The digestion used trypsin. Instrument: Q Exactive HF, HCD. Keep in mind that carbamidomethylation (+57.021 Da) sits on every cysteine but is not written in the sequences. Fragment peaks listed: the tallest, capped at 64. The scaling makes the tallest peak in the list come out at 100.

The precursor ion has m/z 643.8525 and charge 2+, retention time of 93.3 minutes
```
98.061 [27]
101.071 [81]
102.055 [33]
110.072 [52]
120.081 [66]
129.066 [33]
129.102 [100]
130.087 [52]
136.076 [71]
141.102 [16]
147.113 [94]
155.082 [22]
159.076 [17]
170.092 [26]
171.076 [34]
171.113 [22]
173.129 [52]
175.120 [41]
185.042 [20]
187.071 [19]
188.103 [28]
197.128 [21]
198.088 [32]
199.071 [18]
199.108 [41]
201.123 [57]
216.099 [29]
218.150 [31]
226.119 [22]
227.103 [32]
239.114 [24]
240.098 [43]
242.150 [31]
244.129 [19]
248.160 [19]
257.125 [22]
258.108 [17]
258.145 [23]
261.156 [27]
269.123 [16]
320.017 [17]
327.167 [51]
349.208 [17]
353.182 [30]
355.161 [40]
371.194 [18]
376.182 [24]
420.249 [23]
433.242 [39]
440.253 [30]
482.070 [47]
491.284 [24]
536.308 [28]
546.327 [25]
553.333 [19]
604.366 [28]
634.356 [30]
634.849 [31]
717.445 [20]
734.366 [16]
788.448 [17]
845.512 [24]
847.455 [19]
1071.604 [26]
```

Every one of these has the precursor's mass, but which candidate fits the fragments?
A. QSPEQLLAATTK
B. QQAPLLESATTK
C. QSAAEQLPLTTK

Selected: A, QSPEQLLAATTK. Ion matches (b and y): 11 for A, 5 for B and 6 for C.

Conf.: very strong, 99%
Peak assignments: {"101.07": "a(1)", "102.06": "immonium E", "129.10": "y(1)-H2O", "130.09": "y(1)-NH3", "147.11": "y(1)", "188.10": "a(2)", "198.09": "b(2)-H2O", "199.07": "b(2)-NH3", "216.10": "b(2)", "226.12": "internal-AAT-H2O", "244.13": "internal-AAT", "248.16": "y(2)", "349.21": "y(3)", "353.18": "internal-EQL-H2O", "355.16": "internal-PEQ", "371.19": "internal-EQL", "420.25": "y(4)", "491.28": "y(5)", "536.31": "y(10)^2+", "604.37": "y(6)", "634.85": "precursor-H2O^2+", "717.45": "y(7)", "845.51": "y(8)", "1071.60": "y(10)"}